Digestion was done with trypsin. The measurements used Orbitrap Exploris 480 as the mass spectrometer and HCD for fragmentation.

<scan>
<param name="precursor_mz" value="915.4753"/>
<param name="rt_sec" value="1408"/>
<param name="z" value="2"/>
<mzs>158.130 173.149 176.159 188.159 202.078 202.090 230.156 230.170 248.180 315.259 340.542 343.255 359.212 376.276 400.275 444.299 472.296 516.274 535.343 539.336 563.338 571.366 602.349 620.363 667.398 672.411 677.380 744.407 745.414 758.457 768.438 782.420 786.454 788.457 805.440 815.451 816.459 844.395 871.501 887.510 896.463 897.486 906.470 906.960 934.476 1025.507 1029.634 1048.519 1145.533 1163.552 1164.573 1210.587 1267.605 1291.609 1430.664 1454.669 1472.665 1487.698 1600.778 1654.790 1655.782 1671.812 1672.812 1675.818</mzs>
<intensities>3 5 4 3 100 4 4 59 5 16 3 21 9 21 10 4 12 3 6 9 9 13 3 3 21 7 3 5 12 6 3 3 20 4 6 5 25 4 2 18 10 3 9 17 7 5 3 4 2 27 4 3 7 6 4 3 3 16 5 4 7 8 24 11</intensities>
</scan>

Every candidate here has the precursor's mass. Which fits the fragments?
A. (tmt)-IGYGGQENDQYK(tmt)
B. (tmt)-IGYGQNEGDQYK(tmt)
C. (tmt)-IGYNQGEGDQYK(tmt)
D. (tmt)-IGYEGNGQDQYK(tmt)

Option A. Matched fragment ions of the b and y series: 21 for A, 16 for B, 17 for C and 14 for D.

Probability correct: 0.99
Peak assignments:
- tag ion, 230.170
- a1+, 315.259
- b1+, 343.255
- y1+, 376.276
- b2+, 400.275
- a3+, 535.343
- y2+, 539.336
- b3+, 563.338
- b4-H2O+, 602.349
- b4+, 620.363
- y3+, 667.398
- b5+, 677.380
- y4+, 782.420
- b6+, 805.440
- y5+, 896.463
- p-H2O++, 906.470
- p-NH3++, 906.960
- b7+, 934.476
- y6+, 1025.507
- b8+, 1048.519
- b9-H2O+, 1145.533
- b9+, 1163.552
- y8+, 1210.587
- y9+, 1267.605
- b10+, 1291.609
- y10+, 1430.664
- b11+, 1454.669
- y11+, 1487.698